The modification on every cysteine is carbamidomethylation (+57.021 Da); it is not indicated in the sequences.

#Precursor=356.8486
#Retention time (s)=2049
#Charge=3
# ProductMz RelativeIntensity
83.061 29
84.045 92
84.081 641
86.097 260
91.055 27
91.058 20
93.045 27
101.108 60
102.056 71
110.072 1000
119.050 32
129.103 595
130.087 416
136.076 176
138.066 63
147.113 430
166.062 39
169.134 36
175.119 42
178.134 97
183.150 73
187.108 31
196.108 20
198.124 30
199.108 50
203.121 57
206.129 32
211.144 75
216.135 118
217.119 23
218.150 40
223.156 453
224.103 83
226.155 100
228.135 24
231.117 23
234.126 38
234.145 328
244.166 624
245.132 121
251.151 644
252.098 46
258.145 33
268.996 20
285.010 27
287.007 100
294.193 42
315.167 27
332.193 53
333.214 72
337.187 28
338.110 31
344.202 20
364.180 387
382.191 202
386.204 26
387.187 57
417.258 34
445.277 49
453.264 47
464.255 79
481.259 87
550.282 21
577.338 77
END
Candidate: IHDGELQEK (high)
Elemental formula: C45H73N13O17
Monoisotopic mass: 1067.5247 Da
Precursor error: -0.7 ppm
Share of listed intensity explained: 55%
Bonds covered: 2 of 8
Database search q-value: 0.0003
From protein: Aspartate--tRNA ligase (aspS, P67014)
Precursor neutral mass: 1067.524 Da
Order not shown by the fragments: I1-H2, D3-E8
Annotated peaks: 147.113 = y1+ | 251.151 = b2+ | 129.103 = y1-H2O+ | 130.087 = y1-NH3+ | 258.145 = y2-H2O+ | 386.204 = y3-H2O+ | 387.187 = y3-NH3+ | 315.167 = y5-NH3++ | 223.156 = a2+ | 84.045 = E-H2O immonium | 84.081 = K-NH3 immonium | 86.097 = L/I immonium | 101.108 = K immonium | 102.056 = E immonium | 110.072 = H immonium

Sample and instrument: Species: Staphylococcus aureus. Experimental condition: strain: SA191REV (sequence type 239); material: cells; medium: LB. Digestion was done with trypsin. Measured on Q Exactive HF.